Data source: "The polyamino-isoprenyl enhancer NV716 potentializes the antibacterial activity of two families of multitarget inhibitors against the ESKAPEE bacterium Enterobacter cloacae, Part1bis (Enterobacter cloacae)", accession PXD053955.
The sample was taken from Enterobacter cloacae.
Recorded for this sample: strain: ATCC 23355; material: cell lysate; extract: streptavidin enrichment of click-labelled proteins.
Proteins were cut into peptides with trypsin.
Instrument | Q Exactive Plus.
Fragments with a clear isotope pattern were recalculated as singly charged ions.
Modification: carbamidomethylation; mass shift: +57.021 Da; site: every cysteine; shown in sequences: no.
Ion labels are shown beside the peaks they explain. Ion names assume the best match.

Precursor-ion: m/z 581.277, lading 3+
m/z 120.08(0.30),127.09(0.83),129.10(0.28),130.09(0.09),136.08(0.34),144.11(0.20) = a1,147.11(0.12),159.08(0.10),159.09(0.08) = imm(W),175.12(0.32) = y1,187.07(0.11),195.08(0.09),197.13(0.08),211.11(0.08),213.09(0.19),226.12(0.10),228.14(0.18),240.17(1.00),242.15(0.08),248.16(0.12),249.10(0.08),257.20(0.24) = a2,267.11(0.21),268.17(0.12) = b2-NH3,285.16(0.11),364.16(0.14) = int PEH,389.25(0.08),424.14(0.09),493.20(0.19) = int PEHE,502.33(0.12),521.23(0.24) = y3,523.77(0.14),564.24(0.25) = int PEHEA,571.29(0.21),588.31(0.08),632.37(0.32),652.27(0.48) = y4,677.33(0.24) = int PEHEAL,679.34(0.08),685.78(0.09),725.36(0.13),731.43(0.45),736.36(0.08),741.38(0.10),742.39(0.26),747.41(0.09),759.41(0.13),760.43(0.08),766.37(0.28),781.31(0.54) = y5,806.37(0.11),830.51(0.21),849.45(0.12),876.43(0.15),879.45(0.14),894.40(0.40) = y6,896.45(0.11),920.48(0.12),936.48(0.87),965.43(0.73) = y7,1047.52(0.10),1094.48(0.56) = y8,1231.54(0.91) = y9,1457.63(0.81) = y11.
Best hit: K(+43.01)LPEHEALEMCWR (moderate) / (+43.01)-KLPEHEALEMCWR (very low)
Neutral mass: 1740.809 Da